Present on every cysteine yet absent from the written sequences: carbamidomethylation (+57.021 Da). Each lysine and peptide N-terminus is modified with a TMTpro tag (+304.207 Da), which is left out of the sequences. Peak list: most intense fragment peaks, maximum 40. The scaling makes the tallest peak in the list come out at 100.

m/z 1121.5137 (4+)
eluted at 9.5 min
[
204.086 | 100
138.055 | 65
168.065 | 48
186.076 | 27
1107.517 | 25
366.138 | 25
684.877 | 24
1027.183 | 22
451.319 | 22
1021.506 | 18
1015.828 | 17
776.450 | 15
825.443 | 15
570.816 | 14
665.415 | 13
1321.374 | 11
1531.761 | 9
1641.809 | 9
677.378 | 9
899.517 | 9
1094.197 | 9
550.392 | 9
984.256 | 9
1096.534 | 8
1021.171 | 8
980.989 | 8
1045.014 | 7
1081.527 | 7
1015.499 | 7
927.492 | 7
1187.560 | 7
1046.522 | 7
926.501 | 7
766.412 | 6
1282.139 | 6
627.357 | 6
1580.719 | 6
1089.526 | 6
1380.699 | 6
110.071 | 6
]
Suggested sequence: not identified

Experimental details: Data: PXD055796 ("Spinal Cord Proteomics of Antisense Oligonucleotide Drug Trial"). Species of origin: Homo sapiens. Sample details: run type: fraction series; material: spinal cord tissue; extract: high-pH reversed-phase peptide fraction; fraction: 60. Digest: trypsin. The instrument in this experiment was Orbitrap Astral; ions were fragmented by HCD.